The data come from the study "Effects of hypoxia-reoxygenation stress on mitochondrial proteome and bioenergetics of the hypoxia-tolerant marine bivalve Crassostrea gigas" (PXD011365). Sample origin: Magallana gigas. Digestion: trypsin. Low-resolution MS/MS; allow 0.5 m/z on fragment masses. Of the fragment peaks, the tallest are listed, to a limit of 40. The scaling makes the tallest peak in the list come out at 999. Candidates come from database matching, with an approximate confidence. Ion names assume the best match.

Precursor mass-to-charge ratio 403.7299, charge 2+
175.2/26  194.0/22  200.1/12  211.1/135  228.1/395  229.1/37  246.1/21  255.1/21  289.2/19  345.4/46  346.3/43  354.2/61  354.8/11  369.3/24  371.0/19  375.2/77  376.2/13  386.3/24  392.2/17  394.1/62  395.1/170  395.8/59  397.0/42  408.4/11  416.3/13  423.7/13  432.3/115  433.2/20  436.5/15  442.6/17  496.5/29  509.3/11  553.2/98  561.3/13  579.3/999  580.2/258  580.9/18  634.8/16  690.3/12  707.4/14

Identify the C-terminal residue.
R, that is, arginine.

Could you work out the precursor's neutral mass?
Evaluating 2 × (m/z − 1.00728) gives 805.445 Da.

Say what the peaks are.
mz,ion
175.2,y1
246.1,y2
432.3,y4
579.3,y5
354.2,y6^2
228.1,b2
375.2,b3
211.1,b2-NH3
395.1,p-H2O^2
376.2,b3+i
433.2,y4+i
580.2,y5+i

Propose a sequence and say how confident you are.
1. VQFSVAR [confident, 99%]

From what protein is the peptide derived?
60S ribosomal protein L3 (CGI_10010529, K1Q1F4), residues 345 to 351 (other genes whose proteins hold it: 3).

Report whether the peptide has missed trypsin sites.
None were missed.

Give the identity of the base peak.
What appears at m/z 579.3 is y5, namely the last 5 residues (FSVAR), charge 1+.